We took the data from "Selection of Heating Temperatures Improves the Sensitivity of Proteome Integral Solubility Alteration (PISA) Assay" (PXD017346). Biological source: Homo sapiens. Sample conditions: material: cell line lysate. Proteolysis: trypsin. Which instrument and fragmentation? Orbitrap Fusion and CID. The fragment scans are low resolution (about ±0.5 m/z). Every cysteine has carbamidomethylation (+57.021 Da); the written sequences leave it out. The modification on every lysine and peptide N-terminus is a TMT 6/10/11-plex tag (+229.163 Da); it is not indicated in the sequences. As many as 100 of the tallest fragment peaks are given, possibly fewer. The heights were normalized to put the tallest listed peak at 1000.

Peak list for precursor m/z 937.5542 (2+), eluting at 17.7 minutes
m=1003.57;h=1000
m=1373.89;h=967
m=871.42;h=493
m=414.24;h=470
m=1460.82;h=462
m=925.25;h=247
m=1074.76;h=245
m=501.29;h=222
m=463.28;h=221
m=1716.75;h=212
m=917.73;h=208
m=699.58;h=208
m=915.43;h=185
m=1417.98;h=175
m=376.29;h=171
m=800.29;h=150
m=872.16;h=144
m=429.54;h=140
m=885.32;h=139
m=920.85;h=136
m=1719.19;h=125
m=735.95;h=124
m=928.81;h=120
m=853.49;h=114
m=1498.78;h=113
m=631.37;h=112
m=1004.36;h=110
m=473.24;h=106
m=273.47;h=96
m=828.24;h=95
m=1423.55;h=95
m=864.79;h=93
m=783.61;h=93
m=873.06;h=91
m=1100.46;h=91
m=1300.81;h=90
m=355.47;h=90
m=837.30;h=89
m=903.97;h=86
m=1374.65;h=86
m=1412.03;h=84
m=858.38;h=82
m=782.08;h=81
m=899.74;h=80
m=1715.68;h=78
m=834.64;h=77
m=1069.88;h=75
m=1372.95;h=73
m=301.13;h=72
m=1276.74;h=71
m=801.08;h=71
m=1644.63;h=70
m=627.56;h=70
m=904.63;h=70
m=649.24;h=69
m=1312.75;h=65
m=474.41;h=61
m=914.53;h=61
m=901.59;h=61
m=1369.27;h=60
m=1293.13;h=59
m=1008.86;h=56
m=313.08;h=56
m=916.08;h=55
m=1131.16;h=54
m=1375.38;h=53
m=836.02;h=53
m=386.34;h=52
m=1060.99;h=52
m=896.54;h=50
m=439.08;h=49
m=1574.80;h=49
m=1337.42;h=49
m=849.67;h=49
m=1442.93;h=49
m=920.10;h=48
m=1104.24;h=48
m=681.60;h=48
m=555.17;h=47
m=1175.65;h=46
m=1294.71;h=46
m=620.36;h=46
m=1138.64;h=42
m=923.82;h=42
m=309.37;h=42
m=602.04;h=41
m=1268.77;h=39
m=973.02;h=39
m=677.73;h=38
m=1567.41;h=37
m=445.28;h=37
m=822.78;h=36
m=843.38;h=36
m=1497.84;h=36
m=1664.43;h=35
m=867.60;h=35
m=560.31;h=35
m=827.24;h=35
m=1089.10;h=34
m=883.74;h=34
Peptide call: ALSPTTAPAVSSVSK
Confidence: 99%
Alternative assignments: nothing close
PTMs: only the fixed ones
Elemental formula: C77[13C]8H146N18[15N]2O26
Theoretical neutral mass: 1873.0926 Da
Error: +0.7 ppm
Species: Homo sapiens
Neutral mass: 1873.094 Da
Peaks accounted for:
301.13	b1
376.29	y1
386.34	a2
414.24	b2
445.28	y2-H2O
463.28	y2
473.24	a3
501.29	b3
631.37	y4-H2O
649.24	y4
699.58	b5
853.49	b7-H2O
871.42	b7
928.81	parent-H2O²⁺
1003.57	y8
1074.76	y9
1138.64	b10
1175.65	y10
1276.74	y11
1294.71	b12-H2O
1312.75	b12
1373.89	y12
1460.82	y13
1498.78	b14